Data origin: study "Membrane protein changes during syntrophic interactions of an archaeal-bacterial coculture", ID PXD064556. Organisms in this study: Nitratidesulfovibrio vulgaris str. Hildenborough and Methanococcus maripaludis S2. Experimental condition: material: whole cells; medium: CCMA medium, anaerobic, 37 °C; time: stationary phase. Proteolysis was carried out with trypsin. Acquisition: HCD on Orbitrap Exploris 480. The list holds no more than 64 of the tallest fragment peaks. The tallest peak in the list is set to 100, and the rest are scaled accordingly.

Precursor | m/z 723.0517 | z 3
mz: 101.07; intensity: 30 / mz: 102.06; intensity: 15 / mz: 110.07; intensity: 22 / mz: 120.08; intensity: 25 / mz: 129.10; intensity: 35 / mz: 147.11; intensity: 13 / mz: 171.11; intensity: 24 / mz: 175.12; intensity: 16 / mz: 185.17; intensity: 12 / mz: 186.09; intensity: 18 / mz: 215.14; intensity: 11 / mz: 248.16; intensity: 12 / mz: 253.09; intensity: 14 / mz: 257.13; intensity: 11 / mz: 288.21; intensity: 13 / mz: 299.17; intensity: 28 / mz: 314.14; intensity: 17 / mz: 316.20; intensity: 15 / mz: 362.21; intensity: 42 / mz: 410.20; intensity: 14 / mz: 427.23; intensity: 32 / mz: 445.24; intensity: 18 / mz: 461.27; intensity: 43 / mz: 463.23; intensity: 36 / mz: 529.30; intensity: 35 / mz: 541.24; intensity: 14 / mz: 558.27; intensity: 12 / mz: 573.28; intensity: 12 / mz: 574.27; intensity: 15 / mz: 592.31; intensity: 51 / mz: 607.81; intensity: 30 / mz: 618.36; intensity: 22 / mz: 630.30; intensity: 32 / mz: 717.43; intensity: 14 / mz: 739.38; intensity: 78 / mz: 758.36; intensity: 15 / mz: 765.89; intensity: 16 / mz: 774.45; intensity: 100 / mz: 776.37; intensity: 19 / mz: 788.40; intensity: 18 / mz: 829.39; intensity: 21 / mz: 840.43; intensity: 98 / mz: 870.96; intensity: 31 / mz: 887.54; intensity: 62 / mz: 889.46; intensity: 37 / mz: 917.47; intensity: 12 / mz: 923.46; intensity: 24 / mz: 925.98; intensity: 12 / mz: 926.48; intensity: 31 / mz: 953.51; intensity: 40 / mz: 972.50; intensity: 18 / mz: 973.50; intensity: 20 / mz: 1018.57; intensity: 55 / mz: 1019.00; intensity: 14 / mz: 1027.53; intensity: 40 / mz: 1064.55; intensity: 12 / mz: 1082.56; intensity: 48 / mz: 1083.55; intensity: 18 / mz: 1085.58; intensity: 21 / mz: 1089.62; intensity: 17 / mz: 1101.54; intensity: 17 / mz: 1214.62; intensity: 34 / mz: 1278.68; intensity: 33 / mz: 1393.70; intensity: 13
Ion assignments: 147.11 y1 +K, 248.16 y2 +T, 362.21 y3 +N, 461.27 y4 +V, 592.31 y5 +M, 739.38 y6 +F, 840.43 y7 +T, 953.51 y8 +L, 1082.56 y9 +E, 1278.68 y11 +PV, 1393.70 y12 +D, 765.89 y13²⁺ +H, 870.96 y15²⁺ +PL, 1027.53 y18²⁺ +GQQ, 171.11 b2 +IG, 299.17 b3 +Q, 427.23 b4 +Q, 889.46 b8, 1085.58 b10 +PV, 1214.62 b11 +E, 607.81 b11²⁺, 129.10 y1-H2O, 1064.55 y9-H2O, 925.98 y16-H2O²⁺, 926.48 y16-NH3²⁺, 410.20 b4-NH3, 186.09 int GQ, 215.14 int LT, 253.09 int HD, 257.13 int QQ, 463.23 int PLHD, 101.07 Q immonium, 102.06 E immonium, 110.07 H immonium, 120.08 F immonium
Best candidate: IGQQPLHDPVELTFMVNTK (prob. 99%)
Chemical formula: C97H155N25O29S
Mass error: +8.7 ppm
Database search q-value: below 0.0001
Source protein: Multidrug resistance protein, putative (DVU_0061, Q72G02)
Location: 221-239
Organism: Nitratidesulfovibrio vulgaris
Neutral mass: 2166.133 Da
Stretches of unproven order: P5-L6, P9-V10
Probably mixed in: LGANAMLGVSLATAR, 2+, precursor 722.91. Ions: 175.12 y1, 558.27 b6, 618.36 y6, 717.43 y7, 774.45 y8, 887.54 y9, 1018.57 y10, 1089.62 y11